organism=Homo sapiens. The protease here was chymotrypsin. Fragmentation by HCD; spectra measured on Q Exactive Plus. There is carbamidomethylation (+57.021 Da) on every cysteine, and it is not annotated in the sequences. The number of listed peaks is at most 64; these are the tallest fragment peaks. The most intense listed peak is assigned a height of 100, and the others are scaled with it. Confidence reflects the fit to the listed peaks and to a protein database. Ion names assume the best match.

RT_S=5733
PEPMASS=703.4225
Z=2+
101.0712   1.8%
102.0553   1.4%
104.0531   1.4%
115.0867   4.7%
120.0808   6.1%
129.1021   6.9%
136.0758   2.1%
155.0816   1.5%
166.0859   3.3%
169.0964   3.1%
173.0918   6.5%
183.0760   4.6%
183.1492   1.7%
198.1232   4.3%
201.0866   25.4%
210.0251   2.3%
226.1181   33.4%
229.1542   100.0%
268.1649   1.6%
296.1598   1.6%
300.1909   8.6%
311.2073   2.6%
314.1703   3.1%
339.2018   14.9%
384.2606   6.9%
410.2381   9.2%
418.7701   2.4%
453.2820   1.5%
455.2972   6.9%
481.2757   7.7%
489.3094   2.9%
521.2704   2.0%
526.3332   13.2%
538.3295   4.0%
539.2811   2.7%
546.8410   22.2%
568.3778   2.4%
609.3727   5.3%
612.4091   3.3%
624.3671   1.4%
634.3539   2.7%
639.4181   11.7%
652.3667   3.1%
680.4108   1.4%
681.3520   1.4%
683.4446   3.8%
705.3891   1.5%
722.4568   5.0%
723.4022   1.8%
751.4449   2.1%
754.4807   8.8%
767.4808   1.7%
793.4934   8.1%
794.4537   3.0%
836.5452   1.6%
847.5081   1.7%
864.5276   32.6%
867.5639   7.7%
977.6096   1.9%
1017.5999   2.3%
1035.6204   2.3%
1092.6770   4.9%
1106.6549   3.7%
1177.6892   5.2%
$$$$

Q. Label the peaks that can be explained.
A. 229.1542 = y2+ +PL; 300.1909 = y3+ +A; 612.4091 = y6+ +KIA; 683.4446 = y7+ +A; 754.4807 = y8+ +A; 867.5639 = y9+ +I; 1092.6770 = y11+ +PQ; 546.8410 = y11++; 201.0866 = b2+ +EA; 314.1703 = b3+ +L; 539.2811 = b5+ +PQ; 652.3667 = b6+ +I; 723.4022 = b7+ +A; 1035.6204 = b10+ +AKI; 1106.6549 = b11+ +A; 1177.6892 = b12+ +A; 538.3295 = y11-NH3++; 183.0760 = b2-H2O+; 296.1598 = b3-H2O+; 521.2704 = b5-H2O+; 634.3539 = b6-H2O+; 705.3891 = b7-H2O+; 1017.5999 = b10-H2O+; 102.0553 = a1+; 173.0918 = a2+; 624.3671 = a6+; 169.0964 = AP internal; 198.1232 = PQ-CO internal; 226.1181 = PQ internal; 339.2018 = LPQ internal; 384.2606 = IAAK internal; 410.2381 = ALPQ internal; 481.2757 = PQIAA internal; 609.3727 = PQIAAK internal; 101.0712 = imm Q

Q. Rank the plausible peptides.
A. {"EALPQIAAKIAAPL": "99%"}